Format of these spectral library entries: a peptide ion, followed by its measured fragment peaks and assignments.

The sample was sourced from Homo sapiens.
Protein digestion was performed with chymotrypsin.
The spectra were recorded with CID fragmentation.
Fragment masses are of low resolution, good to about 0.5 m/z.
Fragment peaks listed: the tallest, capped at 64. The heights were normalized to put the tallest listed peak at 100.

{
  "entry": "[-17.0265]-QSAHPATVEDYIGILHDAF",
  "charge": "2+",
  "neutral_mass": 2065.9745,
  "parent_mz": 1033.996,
  "mass": [379.28, 407.20, 602.41, 607.34, 757.34, 772.41, 773.40, 831.09, 844.99, 858.81, 883.14, 916.22, 917.03, 920.65, 933.49, 942.45, 947.31, 951.74, 952.61, 959.38, 969.04, 985.88, 996.56, 997.59, 1001.20, 1002.32, 1003.93, 1015.78, 1016.54, 1019.42, 1020.62, 1021.36, 1025.54, 1048.45, 1049.45, 1069.51, 1074.60, 1086.83, 1096.18, 1105.00, 1111.65, 1114.08, 1138.04, 1144.91, 1148.84, 1149.45, 1161.68, 1168.20, 1175.81, 1182.60, 1292.53, 1295.66, 1296.64, 1334.57, 1352.59, 1425.73, 1465.68, 1466.67, 1493.79, 1507.60, 1578.75, 1579.74, 1660.92, 1661.89],
  "intensity": [15, 35, 12, 10, 12, 20, 17, 10, 11, 34, 10, 100, 20, 14, 11, 18, 15, 88, 26, 17, 9, 13, 10, 14, 12, 10, 12, 9, 9, 24, 29, 11, 15, 22, 15, 12, 10, 11, 13, 18, 25, 13, 10, 11, 63, 17, 9, 9, 13, 21, 10, 23, 25, 18, 19, 9, 29, 25, 11, 9, 23, 24, 33, 31],
  "ion": ["", "b(4)", "y(5)", "", "b(8)-H2O", "y(7)", "", "y(15) 2+", "", "b(16) 2+", "", "b(17) 2+", "", "", "", "", "", "b(18) 2+", "", "", "", "", "", "", "", "", "", "", "", "b(10)", "", "", "", "y(9)", "y(9) iso1", "", "", "", "", "", "", "", "", "", "", "", "", "", "", "b(11)", "y(11)", "b(12)", "", "b(13)-H2O", "b(13)", "", "b(14)", "b(14) iso1", "", "", "b(15)", "b(15) iso1", "y(15)", "y(15) iso1"]
}
How sure: 0.99

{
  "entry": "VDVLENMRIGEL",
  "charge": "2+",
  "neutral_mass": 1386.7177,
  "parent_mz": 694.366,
  "mass": [300.16, 314.17, 340.29, 431.29, 556.32, 563.36, 564.40, 572.42, 579.46, 587.35, 588.34, 615.00, 619.57, 620.57, 621.60, 623.23, 628.82, 629.49, 637.60, 653.31, 664.60, 670.33, 671.30, 673.61, 676.43, 678.18, 683.01, 685.30, 685.99, 718.37, 750.61, 766.59, 783.38, 784.31, 799.84, 800.51, 801.35, 815.60, 816.61, 832.43, 833.38, 837.90, 838.54, 843.95, 844.57, 849.23, 849.96, 865.87, 880.12, 881.44, 882.30, 915.61, 922.14, 930.71, 940.45, 957.51, 958.51, 961.45, 962.46, 1070.60, 1071.53, 1074.52, 1075.53, 1127.58],
  "intensity": [11, 16, 20, 33, 17, 11, 10, 15, 21, 64, 15, 15, 18, 35, 12, 14, 100, 36, 29, 11, 10, 15, 13, 13, 30, 28, 11, 38, 22, 18, 31, 13, 10, 14, 12, 16, 20, 16, 10, 49, 13, 18, 19, 77, 38, 20, 20, 9, 20, 32, 21, 11, 11, 17, 9, 85, 25, 53, 15, 45, 11, 31, 10, 16],
  "ion": ["y(3)-H2O", "b(3)", "", "y(4)", "b(5)", "", "", "", "", "y(5)", "y(5) iso1", "", "", "", "", "", "b(11) 2+", "", "", "b(6)-NH3", "", "b(6)", "", "", "", "", "", "p-H2O 2+", "", "y(6)", "", "", "b(7)-H2O", "b(7)-NH3", "", "", "b(7)", "", "", "y(7)", "y(7) iso1", "", "", "", "", "", "", "", "", "", "", "", "", "", "b(8)-NH3", "b(8)", "b(8) iso1", "y(8)", "y(8) iso1", "b(9)", "b(9) iso1", "y(9)", "y(9) iso1", "b(10)"]
}
How sure: 0.99

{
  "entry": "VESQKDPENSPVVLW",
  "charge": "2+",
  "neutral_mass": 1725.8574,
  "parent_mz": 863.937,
  "mass": [318.19, 496.31, 572.33, 613.40, 647.60, 655.92, 685.41, 687.39, 688.34, 691.36, 696.64, 697.47, 700.43, 701.37, 705.47, 706.65, 712.45, 723.45, 739.54, 744.56, 748.01, 749.98, 753.18, 753.91, 762.03, 763.54, 764.24, 773.66, 782.40, 788.72, 798.14, 800.41, 814.32, 818.54, 819.56, 822.72, 831.62, 836.50, 838.41, 845.70, 846.49, 848.87, 851.96, 854.83, 855.51, 891.73, 913.38, 951.30, 1017.95, 1018.91, 1027.46, 1040.54, 1041.56, 1050.62, 1079.56, 1096.46, 1114.48, 1115.51, 1155.55, 1283.62, 1310.65, 1311.62, 1409.67, 1410.67],
  "intensity": [10, 4, 7, 16, 14, 13, 4, 29, 6, 6, 20, 6, 11, 5, 45, 4, 7, 6, 7, 8, 7, 21, 46, 11, 100, 12, 7, 4, 4, 4, 5, 6, 7, 4, 5, 5, 5, 7, 6, 15, 12, 5, 4, 13, 6, 4, 7, 7, 31, 5, 16, 24, 7, 4, 7, 5, 21, 5, 12, 6, 17, 4, 33, 9],
  "ion": ["y(2)", "", "b(5)", "y(5)", "", "b(12) 2+", "", "b(6)", "b(6) iso1", "", "", "", "y(6)", "y(6) iso1", "b(13) 2+", "", "", "", "", "", "", "y(13) 2+", "", "", "b(14) 2+", "", "", "", "", "", "", "", "", "", "", "", "", "", "", "", "", "", "", "p-H2O 2+", "", "", "b(8)", "", "", "", "b(9)", "y(9)", "y(9) iso1", "", "", "b(10)-H2O", "b(10)", "b(10) iso1", "y(10)", "y(11)", "b(12)", "b(12) iso1", "b(13)", "b(13) iso1"]
}
How sure: 0.99